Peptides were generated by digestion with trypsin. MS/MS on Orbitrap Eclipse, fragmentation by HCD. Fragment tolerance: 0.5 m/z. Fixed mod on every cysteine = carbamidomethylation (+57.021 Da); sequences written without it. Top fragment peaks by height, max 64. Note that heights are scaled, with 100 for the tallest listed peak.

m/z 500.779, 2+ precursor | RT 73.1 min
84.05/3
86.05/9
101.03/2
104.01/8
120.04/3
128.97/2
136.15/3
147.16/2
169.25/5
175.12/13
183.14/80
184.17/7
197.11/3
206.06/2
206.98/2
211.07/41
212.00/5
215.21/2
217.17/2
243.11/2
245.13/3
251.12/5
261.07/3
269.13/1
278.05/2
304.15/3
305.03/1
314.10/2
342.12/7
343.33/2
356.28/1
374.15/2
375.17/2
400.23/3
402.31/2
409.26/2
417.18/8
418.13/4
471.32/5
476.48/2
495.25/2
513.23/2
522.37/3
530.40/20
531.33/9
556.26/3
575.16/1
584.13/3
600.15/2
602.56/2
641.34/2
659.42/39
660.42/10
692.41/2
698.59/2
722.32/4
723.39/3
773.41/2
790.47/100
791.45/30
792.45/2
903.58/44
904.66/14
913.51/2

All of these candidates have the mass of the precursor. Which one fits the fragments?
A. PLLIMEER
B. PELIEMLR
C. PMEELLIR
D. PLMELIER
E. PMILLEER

Candidate D: PLMELIER. Per candidate, the matched b and y ions number 5 for A, 2 for B, 3 for C, 11 for D and 5 for E.

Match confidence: very strong, 99%
Annotation:
- imm. L/I, 86.05
- imm. M, 104.01
- y1, 175.12
- a2, 183.14
- b2, 211.07
- y2, 304.15
- b3, 342.12
- y3-NH3, 400.23
- y3, 417.18
- b4, 471.32
- y4, 530.40
- y4 M+1, 531.33
- y5, 659.42
- y5 M+1, 660.42
- y6, 790.47
- y6 M+1, 791.45
- y7, 903.58
- y7 M+1, 904.66